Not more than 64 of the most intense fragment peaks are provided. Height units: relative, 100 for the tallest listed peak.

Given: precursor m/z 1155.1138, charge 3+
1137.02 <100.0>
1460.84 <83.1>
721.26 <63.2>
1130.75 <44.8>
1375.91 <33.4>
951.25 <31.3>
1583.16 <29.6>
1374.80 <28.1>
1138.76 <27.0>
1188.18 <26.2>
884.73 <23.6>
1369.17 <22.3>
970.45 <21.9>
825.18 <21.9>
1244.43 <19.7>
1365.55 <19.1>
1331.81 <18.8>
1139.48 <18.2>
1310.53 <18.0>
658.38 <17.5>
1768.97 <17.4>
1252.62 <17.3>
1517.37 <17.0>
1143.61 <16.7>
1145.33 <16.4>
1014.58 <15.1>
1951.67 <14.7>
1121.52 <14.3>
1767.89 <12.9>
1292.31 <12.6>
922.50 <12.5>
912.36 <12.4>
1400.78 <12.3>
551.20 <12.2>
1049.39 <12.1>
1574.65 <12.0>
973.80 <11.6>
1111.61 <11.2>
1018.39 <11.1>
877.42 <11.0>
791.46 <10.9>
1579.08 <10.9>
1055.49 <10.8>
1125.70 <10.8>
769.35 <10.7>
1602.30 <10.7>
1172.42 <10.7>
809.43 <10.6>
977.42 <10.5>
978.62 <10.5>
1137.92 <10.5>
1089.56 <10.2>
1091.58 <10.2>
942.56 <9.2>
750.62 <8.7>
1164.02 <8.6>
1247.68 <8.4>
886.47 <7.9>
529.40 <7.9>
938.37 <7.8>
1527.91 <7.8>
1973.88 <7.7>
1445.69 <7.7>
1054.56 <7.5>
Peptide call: LADDEGDEDEDEDDEDESPLNEEAEEERPK
Match confidence: 0.90
Chemical formula: C136H203N35O71 | Bond coverage: 12 of 29 | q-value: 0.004 | From protein: Phosphohydrolase (JK351_17465, A0A8T5CRG0) | Neutral mass: 3462.320 Da | Residues whose order the peaks leave open: L1-D3, D4-E5, G6-D7, E8-D9, E12-D14, D16-E17, P19-E25, E27-K30
Peak labels: y4 = 529.40; y5 = 658.38; y12++ = 721.26; y13 = 1527.91; y15++ = 886.47; y16++ = 951.25; y19++ = 1130.75; y20++ = 1188.18; y21++ = 1252.62; y23++ = 1374.80; y25++ = 1460.84; y27+++ = 1055.49; b10 = 1089.56; y6-H2O = 769.35; y8-NH3 = 970.45; y15-H2O++ = 877.42; y19-H2O++ = 1121.52; y23-H2O++ = 1365.55

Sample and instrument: Source organism: Haloferax volcanii. Cells lysed by sonication; cytosolic and membrane fractions separated by ultracentrifugation; 20 µg protein by 1D SDS-PAGE, 10 gel slices, in-gel trypsin digestion; C18 nano-LC (EASY-nLC II), 86 min gradient, LTQ Orbitrap Velos Pro, label-free. Sample details: strain: H66; genotype: wild type; material: cells; extract: cytosolic fraction; medium: Hv-Ca medium with uracil; time: exponential phase (OD650 0.6-0.74). The proteins were cleaved with trypsin. Peptides were fragmented with CID and the spectra were recorded on LTQ Orbitrap Velos. Low-resolution MS/MS; allow 0.5 m/z on fragment masses.